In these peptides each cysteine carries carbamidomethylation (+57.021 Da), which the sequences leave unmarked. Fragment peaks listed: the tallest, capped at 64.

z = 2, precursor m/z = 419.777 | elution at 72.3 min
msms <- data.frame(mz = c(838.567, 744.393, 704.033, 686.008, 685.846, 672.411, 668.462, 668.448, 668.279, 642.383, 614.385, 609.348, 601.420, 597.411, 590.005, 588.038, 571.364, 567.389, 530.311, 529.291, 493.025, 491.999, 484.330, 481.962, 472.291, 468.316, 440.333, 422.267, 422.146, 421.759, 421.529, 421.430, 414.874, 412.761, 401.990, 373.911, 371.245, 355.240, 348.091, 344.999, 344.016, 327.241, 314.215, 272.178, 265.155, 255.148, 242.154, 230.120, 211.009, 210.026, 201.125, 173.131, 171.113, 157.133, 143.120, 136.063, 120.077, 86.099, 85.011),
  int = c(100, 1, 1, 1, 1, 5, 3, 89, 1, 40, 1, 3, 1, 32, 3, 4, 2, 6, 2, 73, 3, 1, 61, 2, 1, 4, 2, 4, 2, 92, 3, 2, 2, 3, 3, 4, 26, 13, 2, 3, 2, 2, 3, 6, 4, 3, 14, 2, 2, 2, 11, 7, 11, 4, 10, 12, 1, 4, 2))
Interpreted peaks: Imm-L/I at 86.099; a_2 at 143.120; b_2 at 171.113; b_3 at 242.154; y_2-NH3 at 255.148; a_4 at 327.241; b_4 at 355.240; y_3 at 371.245; b_5 at 468.316; y_4 at 484.330; b_6 at 567.389; y_5 at 597.411; y_6 at 668.448
Sequence: GLALLVPR, probability 0.99
Molecular formula: C39H71N11O9 | Monoisotopic mass: 837.5436 Da | Matched intensity: 39% | From protein: UPF0502 protein PFLU_2135 (PFLU_2135, C3K6R3) | Position in protein: 147-154 | Measured neutral mass: 837.539 Da | Order taken from the database: G1-L2, P7-R8

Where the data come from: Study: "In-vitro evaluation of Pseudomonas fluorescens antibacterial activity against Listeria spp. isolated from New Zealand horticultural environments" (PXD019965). Sample origin: Pseudomonas fluorescens. Pseudomonas fluorescens isolates from an apple packhouse that inhibit Listeria on solid media were profiled by whole-cell lysate proteomics to compare secretion system proteins, especially the type VI secretion system, among strains. Four strains were analysed. Cultures grown 24 h in BHI broth, pelleted; whole-cell lysates urea-denatured, cysteines alkylated with iodoacetamide, trypsin digested; nanoLC-MS/MS on TripleTOF 6600 with information-dependent acquisition, ProteinPilot search against UniProt P. fluorescens. Sample details: material: cells; medium: BHI broth; time: 24 h growth; extract: whole-cell lysate, tryptic digest. Enzyme: trypsin. The measurements were made on TripleTOF 6600.